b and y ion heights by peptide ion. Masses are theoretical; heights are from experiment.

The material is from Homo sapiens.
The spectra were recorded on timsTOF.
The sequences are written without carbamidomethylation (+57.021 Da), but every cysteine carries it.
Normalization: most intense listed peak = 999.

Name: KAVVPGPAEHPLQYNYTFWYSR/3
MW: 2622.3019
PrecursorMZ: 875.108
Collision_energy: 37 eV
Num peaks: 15
299.208 454 b3+
398.276 656 b4+
493.775 999 b10++
598.843 969 b12++
611.294 878 y4+
758.362 464 y5+
819.391 414 y12++
986.542 757 b10+
1022.473 666 y7+
1113.524 303 y18++
1136.516 555 y8+
1163.058 827 y19++
1248.111 585 y21++
1299.579 101 y9+
1427.638 424 y10+

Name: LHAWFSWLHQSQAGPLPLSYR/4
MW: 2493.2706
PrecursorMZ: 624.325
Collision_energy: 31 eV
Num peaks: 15
338.182 337 y2+
425.214 269 y3+
508.267 205 b4+
538.298 427 y4+
589.798 226 b9++
635.351 999 y5+
655.335 324 b5+
761.373 320 b12++
825.402 260 b14++
845.488 265 y7+
902.509 55 y8+
928.446 171 b7+
1041.531 371 b8+
1122.571 38 y19++
1160.587 521 b20++

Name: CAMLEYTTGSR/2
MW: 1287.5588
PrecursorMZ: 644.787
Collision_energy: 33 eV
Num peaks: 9
363.116 401 b3+
420.220 475 y4+
521.268 590 y5+
684.331 418 y6+
813.374 999 y7+
869.353 393 b7+
926.458 426 y8+
1057.498 459 y9+
1128.535 401 y10+

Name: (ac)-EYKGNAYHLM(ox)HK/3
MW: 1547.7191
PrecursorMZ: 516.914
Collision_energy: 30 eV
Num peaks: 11
341.179 405 y5++
353.164 188 b6++
422.710 415 y6++
431.207 261 y3+
503.225 367 b8++
544.291 927 y4+
633.285 265 b10++
681.350 999 y5+
705.320 106 b6+
844.413 348 y6+
868.384 304 b7+

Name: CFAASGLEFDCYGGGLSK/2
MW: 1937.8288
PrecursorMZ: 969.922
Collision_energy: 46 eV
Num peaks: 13
308.106 999 b2+
347.229 851 y3+
379.143 594 b3+
450.181 594 b4+
518.293 918 y6+
681.357 621 y7+
841.387 607 y8+
956.414 378 y9+
1103.483 635 y10+
1232.525 122 y11+
1345.609 364 y12+
1402.631 648 y13+
1489.663 513 y14+